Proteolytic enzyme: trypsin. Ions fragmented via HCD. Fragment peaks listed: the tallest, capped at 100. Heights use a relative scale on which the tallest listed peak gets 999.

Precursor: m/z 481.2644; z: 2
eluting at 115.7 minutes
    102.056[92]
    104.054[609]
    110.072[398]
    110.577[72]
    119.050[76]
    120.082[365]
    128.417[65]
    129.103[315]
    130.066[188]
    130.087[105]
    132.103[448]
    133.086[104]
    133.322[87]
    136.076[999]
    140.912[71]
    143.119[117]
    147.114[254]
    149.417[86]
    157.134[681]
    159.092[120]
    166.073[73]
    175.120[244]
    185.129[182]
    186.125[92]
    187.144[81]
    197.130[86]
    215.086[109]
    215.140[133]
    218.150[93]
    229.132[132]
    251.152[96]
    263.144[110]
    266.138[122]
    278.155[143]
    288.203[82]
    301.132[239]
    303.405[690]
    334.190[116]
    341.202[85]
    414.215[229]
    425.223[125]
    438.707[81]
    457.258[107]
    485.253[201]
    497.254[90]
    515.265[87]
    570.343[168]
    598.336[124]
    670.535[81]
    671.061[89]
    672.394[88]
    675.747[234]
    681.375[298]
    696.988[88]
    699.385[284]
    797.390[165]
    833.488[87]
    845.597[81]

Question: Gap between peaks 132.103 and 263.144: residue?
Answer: For a gap of 131.041, the match is methionine (M), with residue mass 131.040.

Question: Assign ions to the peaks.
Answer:
ion	m/z
y1+ +L	132.103
y2+ +M	263.144
b2+ +AI	185.129
b4+ +YH	485.253
b5+ +L	598.336
b6+ +T	699.385
b6-H2O+	681.375
a2+	157.134
a4+	457.258
a5+	570.343
int. IYH	414.215
int. YHLT	515.265
M immonium	104.054
H immonium	110.072
Y immonium	136.076

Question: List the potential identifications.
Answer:
#1 AIYHLTML (98%)

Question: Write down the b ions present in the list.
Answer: b2, b4, b5 and b6.